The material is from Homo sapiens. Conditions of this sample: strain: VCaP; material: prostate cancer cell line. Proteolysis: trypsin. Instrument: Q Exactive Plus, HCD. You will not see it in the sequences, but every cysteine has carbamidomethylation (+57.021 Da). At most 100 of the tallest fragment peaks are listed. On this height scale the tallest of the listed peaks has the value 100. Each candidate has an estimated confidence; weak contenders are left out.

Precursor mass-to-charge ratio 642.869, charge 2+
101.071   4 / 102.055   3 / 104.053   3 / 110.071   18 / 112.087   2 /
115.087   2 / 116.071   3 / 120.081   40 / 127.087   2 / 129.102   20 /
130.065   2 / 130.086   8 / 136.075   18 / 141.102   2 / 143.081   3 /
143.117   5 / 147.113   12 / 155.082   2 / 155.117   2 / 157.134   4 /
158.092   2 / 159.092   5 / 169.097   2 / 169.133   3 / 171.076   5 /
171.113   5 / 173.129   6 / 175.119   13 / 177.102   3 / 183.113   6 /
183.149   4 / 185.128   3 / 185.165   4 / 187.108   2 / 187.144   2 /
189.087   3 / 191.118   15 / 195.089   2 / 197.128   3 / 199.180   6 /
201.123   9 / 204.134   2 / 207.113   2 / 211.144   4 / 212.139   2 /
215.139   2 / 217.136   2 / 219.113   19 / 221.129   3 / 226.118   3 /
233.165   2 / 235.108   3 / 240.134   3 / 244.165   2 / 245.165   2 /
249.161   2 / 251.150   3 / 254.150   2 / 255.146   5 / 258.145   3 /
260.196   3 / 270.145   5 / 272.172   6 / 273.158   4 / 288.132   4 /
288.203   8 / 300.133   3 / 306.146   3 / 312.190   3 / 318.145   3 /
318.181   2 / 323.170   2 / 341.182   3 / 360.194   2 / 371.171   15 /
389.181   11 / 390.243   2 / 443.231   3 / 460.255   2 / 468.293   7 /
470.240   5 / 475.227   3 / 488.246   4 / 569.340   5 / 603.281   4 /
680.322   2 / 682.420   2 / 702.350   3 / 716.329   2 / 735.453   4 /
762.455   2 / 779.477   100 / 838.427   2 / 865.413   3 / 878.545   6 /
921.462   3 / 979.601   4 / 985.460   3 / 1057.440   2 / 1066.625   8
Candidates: {"AFSTVPLTPVPR": 0.99}
Modified residues: none
Formula: C60H97N15O16
Calculated mass: 1283.7238 Da
Bonds covered: 9 of 11
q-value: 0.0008
From protein: Cip1-interacting zinc finger protein (CIZ1, Q9ULV3)
Taxon: Homo sapiens
Order not shown by the fragments: A1-F2, P9-V10
Peak annotations: 112.087: R-NH3 immonium, 120.081: F immonium, 158.092: y1-NH3, 169.133: int VP-CO, 171.076: int ST-H2O, 173.129: int TV-CO, 175.119: y1, 183.113: int TV-H2O, 183.149: int PL-CO, 187.144: int LT-CO, 189.087: int ST, 191.118: a2, 197.128: int VP, 201.123: int TV, 207.113: int FS-CO, 211.144: int PL, 215.139: int LT, 219.113: b2, 235.108: int FS, 255.146: y2-NH3, 272.172: y2, 288.132: b3-H2O, 306.146: b3, 312.190: int PLT, 389.181: b4-H2O, 390.243: y7++, 468.293: y4, 488.246: b5-H2O, 569.340: y5, 682.420: y6, 762.455: y7-NH3, 779.477: y7, 878.545: y8, 979.601: y9, 1066.625: y10